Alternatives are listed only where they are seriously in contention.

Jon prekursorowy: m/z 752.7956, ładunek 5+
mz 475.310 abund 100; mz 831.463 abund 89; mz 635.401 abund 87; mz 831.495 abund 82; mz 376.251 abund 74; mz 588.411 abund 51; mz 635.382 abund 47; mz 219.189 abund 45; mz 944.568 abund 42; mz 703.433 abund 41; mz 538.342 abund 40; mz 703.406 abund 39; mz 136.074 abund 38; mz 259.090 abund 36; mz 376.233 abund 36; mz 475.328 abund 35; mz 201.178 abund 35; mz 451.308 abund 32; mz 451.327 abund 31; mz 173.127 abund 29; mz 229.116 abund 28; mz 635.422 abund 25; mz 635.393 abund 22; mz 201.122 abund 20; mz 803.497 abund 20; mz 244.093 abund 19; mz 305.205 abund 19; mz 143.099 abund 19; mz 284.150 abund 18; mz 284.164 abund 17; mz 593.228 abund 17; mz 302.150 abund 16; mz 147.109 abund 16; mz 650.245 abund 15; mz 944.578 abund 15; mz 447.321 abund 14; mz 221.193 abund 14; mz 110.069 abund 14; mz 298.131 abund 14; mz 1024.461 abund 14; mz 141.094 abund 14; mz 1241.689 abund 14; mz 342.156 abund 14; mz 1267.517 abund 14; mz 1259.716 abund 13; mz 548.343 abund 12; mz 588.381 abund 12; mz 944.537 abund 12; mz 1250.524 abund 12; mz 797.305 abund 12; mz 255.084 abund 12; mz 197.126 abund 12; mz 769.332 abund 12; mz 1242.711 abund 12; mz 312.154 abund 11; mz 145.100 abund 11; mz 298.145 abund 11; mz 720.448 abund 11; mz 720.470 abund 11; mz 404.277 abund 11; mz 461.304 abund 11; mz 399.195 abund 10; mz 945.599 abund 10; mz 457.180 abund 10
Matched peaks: 110.069 = imm(H), 342.156 = int(HGF), 376.251 = b1+, 447.321 = a2+, 451.327 = y1+, 475.310 = b2+, 538.342 = y2+, 588.411 = b3+, 635.401 = y3+, 703.433 = b4+, 803.497 = a5+, 831.495 = b5+, 944.568 = b6+, 1241.689 = b9-H2O+, 1242.711 = b9-NH3+, 1259.716 = b9+
ID: (itraq8)-AVLDQIIDSLTSLANPNEDHGFLNQDPSK(itraq8) (probable)
Monoisotopic mass: 3758.9577 Da | Share of listed intensity explained: 39% | Backbone bonds with an ion: 10 of 28 | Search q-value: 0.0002 | Species: Arachis hypogaea | Precursor neutral mass: 3758.942 Da | Order not shown by the fragments: I7-S9, L10-D26

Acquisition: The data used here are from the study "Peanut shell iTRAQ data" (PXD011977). This one is from Arachis hypogaea. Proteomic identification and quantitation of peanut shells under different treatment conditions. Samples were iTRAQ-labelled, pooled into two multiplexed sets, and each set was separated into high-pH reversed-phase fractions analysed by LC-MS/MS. Sample details: run type: fraction series; material: shell; extract: high-pH reversed-phase peptide fraction; itraq channels: mixed treatment conditions. The proteins underwent trypsin digestion. Acquired on TripleTOF 5600.